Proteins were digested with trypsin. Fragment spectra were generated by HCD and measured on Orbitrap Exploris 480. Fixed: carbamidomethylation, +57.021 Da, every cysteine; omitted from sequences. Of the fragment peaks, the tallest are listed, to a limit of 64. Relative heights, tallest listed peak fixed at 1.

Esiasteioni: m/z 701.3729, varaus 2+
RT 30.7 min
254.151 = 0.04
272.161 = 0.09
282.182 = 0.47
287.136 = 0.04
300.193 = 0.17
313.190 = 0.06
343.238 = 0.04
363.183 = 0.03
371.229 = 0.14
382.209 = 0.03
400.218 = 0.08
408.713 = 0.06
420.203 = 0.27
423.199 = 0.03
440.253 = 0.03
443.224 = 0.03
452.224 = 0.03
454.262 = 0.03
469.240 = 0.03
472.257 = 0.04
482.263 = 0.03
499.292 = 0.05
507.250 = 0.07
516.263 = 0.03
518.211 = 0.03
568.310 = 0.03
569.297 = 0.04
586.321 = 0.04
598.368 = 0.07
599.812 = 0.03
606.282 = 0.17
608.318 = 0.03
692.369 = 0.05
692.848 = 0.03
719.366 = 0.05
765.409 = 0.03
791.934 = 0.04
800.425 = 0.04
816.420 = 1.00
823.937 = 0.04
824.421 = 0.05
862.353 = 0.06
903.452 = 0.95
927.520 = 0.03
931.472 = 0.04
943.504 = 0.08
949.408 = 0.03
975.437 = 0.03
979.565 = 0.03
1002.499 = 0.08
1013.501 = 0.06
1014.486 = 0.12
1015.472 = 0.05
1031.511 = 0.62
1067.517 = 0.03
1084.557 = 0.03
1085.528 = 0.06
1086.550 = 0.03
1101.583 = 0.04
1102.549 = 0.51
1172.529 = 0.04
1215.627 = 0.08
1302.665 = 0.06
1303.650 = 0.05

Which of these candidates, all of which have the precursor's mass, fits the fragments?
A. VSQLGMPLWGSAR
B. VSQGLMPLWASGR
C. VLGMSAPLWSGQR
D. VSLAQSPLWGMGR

D, peptide VSLAQSPLWGMGR. The b and y ions that match come to 3 for A, 3 for B, 1 for C and 17 for D.

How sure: high
Identified fragments:
363.183 y3 +MGR
420.203 y4 +G
606.282 y5 +W
719.366 y6 +L
816.420 y7 +P
408.713 y7^2
903.452 y8 +S
1031.511 y9 +Q
516.263 y9^2
1102.549 y10 +A
1215.627 y11 +L
608.318 y11^2
1302.665 y12 +S
300.193 b3 +VSL
371.229 b4 +A
499.292 b5 +Q
586.321 b6 +S
443.224 y8-18^2
1013.501 y9-18
1014.486 y9-17
507.250 y9-18^2
1085.528 y10-17
599.812 y11-17^2
282.182 b3-18
482.263 b5-17
568.310 b6-18
569.297 b6-17
692.369 precursor-18^2
254.151 internal SLA-18
272.161 internal SLA
287.136 internal AQS
313.190 internal LAQ
400.218 internal SLAQ
Another precursor seems to contribute: SLVVAMSDPLNVR (2+, m/z 700.88): y5 598.368, y7 800.425, y8 931.472, y9 1002.499